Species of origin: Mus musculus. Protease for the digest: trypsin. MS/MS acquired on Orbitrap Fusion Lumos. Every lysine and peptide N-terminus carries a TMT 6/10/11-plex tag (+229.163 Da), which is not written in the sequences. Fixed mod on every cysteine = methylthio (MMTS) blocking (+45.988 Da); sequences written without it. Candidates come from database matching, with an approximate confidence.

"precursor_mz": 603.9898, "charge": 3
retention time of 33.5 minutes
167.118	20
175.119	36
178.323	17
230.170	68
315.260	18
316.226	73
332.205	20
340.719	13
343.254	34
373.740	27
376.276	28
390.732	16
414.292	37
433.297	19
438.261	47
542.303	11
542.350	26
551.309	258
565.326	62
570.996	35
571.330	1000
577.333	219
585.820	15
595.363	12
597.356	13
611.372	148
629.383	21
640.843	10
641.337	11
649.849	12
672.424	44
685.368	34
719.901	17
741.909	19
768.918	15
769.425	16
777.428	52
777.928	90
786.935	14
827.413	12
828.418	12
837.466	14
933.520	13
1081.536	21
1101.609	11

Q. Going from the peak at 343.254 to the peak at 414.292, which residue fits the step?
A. The two peaks differ by 71.038; this matches alanine (A), residue mass 71.037.

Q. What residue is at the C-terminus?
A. Arginine, written R.

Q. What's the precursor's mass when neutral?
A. The value is 1808.948 Da, the product of (m/z − 1.00728) and 3.

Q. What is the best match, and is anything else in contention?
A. LAQS(+79.97)PEEDKVR
Posterior probability: 99%
Alternative assignments: none

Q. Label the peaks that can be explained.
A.
175.119  y1 +R
316.226  y3^2 +KV
373.740  y4^2 +D
438.261  y5^2 +E
1101.609  y7 +PE
551.309  y7^2
343.254  b1 +L
414.292  b2 +A
542.350  b3 +Q
542.303  y7-H2O^2
585.820  y8-H3PO4^2
649.849  y9-H3PO4^2
685.368  y10-H3PO4^2
611.372  b4-H3PO4
837.466  b6-H3PO4
1081.536  b8-H3PO4
719.901  b9-H3PO4^2
315.260  a1
571.330  parent-H3PO4^3
230.170  cleaved tag

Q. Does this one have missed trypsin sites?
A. Missed after K9; count 1.

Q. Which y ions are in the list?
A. y1, y3, y4, y5 and y7.